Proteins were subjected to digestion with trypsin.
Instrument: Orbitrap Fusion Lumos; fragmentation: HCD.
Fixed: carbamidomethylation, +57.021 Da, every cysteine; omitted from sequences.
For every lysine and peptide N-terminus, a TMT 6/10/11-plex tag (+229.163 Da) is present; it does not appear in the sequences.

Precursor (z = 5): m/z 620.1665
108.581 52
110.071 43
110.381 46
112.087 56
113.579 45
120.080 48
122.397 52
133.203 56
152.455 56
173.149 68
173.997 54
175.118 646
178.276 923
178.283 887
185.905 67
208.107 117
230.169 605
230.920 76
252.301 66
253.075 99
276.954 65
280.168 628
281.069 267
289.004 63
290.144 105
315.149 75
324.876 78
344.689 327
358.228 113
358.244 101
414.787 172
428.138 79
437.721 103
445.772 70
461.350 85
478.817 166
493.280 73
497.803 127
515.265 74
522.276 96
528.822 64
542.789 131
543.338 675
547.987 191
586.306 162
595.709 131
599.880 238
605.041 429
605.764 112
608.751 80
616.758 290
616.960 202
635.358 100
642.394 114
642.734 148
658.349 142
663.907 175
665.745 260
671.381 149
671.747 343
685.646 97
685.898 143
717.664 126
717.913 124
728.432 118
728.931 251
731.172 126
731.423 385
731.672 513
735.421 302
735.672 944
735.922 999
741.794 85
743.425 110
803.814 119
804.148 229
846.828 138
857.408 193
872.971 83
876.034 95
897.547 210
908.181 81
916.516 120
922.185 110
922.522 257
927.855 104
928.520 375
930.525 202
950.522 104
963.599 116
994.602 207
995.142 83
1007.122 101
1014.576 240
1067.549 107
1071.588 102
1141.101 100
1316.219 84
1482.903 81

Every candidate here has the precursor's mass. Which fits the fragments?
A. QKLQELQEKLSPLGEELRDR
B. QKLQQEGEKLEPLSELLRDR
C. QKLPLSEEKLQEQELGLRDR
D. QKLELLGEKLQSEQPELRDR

QKLQELQEKLSPLGEELRDR, labeled A.

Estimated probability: 0.99
Assigned peaks: imm R-NH3 (112.087), y1 (175.118), whole tag (230.169), y4++ (280.168), y2 (290.144), y5++ (344.689), b1 (358.228), b2++ (358.244), b3++ (414.787), y7++ (437.721), b4++ (478.817), y9++ (542.789), b5++ (543.338), y12+++ (547.987), y10++ (586.306), b6++ (599.880), b9+++ (605.041), p-NH3^5 (616.758), p-NH3^5 isotope (616.960), b10+++ (642.734), b7++ (663.907), y15+++ (671.381), b11+++ (671.747), b8++ (728.432), b13+++ (741.794), b15+++ (803.814), b15+++ isotope (804.148), b16+++ (846.828), y7-NH3 (857.408), b10++ (963.599), b11++ (1007.122), y9-NH3 (1067.549)